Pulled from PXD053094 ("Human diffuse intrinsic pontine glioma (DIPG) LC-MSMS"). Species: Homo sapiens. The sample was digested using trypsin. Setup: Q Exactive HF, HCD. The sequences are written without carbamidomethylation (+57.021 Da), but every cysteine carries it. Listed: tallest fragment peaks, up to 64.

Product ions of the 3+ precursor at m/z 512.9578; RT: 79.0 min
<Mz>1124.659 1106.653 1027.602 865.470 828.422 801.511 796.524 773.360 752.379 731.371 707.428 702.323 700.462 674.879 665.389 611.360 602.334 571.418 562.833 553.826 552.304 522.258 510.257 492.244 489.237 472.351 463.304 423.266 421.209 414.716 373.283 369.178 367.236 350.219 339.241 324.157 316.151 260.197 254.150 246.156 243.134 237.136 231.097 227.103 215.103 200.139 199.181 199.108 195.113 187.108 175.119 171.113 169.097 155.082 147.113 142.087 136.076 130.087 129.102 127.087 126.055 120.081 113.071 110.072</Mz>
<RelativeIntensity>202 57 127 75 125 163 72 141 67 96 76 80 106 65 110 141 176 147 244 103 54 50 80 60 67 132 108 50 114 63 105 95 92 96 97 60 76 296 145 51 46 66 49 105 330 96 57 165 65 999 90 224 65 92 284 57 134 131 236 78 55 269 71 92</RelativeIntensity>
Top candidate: DVTPPPETEVVLIK
ID confidence: 0.99
Chemical formula: C70H117N15O23
Theoretical neutral mass: 1535.8447 Da
Precursor error: +4.5 ppm
Bonds covered: 11 of 13
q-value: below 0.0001
Source protein: Microtubule-associated protein 4 (MAP4, P27816)
Observed mass: 1535.852 Da
Order not fixed by the main ion series: D1-V2, P6-E7
Ion assignments: 129.102 = y1-H2O, 130.087 = y1-NH3, 147.113 = y1, 171.113 = internal TP-CO, 187.108 = a2, 195.113 = internal PP, 199.108 = internal TP, 215.103 = b2, 227.103 = internal PE, 231.097 = internal ET, 260.197 = y2, 316.151 = b3, 324.157 = internal PPE, 373.283 = y3, 421.209 = internal PPPE, 472.351 = y4, 492.244 = b5-H2O, 510.257 = b5, 522.258 = internal PPPET, 553.826 = y10-H2O^2, 562.833 = y10^2, 571.418 = y5, 611.360 = y11^2, 700.462 = y6, 801.511 = y7, 1027.602 = y9, 1106.653 = y10-H2O, 1124.659 = y10